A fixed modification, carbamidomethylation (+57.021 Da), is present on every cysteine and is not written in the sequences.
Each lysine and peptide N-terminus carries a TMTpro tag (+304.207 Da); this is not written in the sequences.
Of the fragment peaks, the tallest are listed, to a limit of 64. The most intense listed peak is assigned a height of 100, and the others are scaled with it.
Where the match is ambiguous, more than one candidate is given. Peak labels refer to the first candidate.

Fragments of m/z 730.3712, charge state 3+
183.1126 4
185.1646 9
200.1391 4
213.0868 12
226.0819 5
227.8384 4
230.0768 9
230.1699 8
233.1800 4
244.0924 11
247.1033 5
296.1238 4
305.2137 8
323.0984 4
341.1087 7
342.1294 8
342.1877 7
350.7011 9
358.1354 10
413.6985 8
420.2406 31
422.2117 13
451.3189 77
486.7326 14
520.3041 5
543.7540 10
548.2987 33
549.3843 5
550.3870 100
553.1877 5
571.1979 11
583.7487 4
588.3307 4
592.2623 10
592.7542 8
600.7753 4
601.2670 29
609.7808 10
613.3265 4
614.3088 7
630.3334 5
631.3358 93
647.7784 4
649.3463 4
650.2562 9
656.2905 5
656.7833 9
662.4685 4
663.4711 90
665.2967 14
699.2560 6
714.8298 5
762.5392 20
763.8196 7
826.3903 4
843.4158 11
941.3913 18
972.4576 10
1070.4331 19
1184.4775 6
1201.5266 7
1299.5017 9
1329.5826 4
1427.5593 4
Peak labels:
ion	m/z
y2	550.39
b3-H3PO4	631.34
y3	663.47
y1	451.32
b2	548.30
b1	420.24
y4	762.54
b6	1070.43
b5	941.39
PD internal	213.09
b5-H3PO4	843.42
PDEND internal	571.20
EN internal	244.09
b6-H3PO4	972.46
NDQ internal	358.14
b8	1299.50
ND internal	230.08
PDE internal	342.13
intact tag	305.21
b8-H3PO4	1201.53
b7	1184.48
PDENDQ internal	699.26
EN-H2O internal	226.08
a2	520.30
b9	1427.56
b9-H3PO4	1329.58
Possible sequences:
- DQT[Phospho]PDENDQVIVK [99%]
Monoisotopic mass: 2188.0910 Da; Error: +0.4 ppm; Taxon: Homo sapiens; Neutral mass: 2188.092 Da

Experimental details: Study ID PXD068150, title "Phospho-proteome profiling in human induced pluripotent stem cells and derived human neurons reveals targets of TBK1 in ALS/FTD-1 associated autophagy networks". The sample originates from Homo sapiens. Experimental condition: method: TMTpro 18-plex, Orbitrap HCD MS2. Proteins were subjected to digestion with trypsin. Fragmentation was done with HCD.